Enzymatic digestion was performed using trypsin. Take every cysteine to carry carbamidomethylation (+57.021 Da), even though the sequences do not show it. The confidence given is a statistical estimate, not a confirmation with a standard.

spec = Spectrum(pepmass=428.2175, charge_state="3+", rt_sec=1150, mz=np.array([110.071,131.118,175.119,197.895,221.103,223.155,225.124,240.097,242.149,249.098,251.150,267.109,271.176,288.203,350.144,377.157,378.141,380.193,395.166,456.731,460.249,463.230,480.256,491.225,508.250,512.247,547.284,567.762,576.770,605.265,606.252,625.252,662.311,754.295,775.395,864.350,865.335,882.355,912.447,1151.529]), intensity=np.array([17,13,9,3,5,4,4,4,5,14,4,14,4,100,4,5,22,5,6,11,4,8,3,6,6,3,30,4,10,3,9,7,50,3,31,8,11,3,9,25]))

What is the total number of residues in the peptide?
The peptide is 11 residues long.

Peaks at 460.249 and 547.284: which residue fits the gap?
The interval measures 87.035 and matches serine (S), residue mass 87.032.

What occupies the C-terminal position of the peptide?
R = arginine.

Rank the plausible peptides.
#1 LQEHIDSGDLR [99%]

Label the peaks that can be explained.
- immonium H, 110.071
- y(1), 175.119
- internal HI-CO, 223.155
- b(2)-NH3, 225.124
- b(2), 242.149
- internal EH-H2O, 249.098
- internal HI, 251.150
- internal EH, 267.109
- y(2)-NH3, 271.176
- y(2), 288.203
- internal QEH-H2O, 377.157
- internal EHI, 380.193
- internal QEH, 395.166
- y(8)²⁺, 456.731
- y(4), 460.249
- a(4), 480.256
- b(4)-NH3, 491.225
- b(4), 508.250
- y(9)-H2O²⁺, 512.247
- y(5), 547.284
- y(10)-NH3²⁺, 576.770
- y(6), 662.311
- y(7), 775.395
- y(8), 912.447

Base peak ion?
Ion: y(2). m/z: 288.203. Corresponds to the last 2 residues (LR), charge 1+.

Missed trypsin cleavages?
Count: 0.

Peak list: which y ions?
y1, y2, y4, y5, y6, y7 and y8.

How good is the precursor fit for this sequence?
Expected m/z 428.2177; deviation -0.5 ppm.